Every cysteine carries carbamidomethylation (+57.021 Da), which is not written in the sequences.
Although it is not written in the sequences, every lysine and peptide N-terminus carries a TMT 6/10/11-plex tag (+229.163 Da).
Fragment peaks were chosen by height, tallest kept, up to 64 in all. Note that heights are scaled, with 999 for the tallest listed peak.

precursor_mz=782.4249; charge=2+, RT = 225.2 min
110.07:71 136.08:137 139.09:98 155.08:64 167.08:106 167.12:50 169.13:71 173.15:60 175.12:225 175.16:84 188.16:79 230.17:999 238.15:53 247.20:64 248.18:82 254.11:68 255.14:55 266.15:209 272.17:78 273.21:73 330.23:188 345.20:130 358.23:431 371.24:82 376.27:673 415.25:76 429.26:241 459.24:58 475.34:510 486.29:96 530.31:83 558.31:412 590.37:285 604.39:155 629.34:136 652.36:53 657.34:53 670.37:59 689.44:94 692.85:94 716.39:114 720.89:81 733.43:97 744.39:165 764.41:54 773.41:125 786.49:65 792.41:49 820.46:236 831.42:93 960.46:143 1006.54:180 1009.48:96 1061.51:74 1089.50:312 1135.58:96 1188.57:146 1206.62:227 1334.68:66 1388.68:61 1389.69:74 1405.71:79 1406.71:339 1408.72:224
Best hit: QAEWSEEVK
Probability correct: 99%
Matched intensity: 58% | Backbone bonds with an ion: 8 of 8 | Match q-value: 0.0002 | Protein match: Intraflagellar transport protein 122 homolog (IFT122, H9CTG6) | Neutral mass: 1562.835 Da
Fragment matches: tag ion at 230.17, a1 at 330.23, b1 at 358.23, y1 at 376.27, b2 at 429.26, y2 at 475.34, a3 at 530.31, b3 at 558.31, y3 at 604.39, a4 at 716.39, y4 at 733.43, b4 at 744.39, prec-H2O++ at 773.41, y5 at 820.46, b5 at 831.42, b6 at 960.46, y6 at 1006.54, a7 at 1061.51, b7 at 1089.50, y7 at 1135.58, b8 at 1188.57, y8 at 1206.62

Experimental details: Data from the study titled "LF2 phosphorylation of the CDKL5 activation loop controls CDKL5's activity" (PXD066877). The material is from Chlamydomonas reinhardtii. The sample: method: TMT 6-plex, Q Exactive Plus. The digestion used trypsin. Fragmentation method: HCD.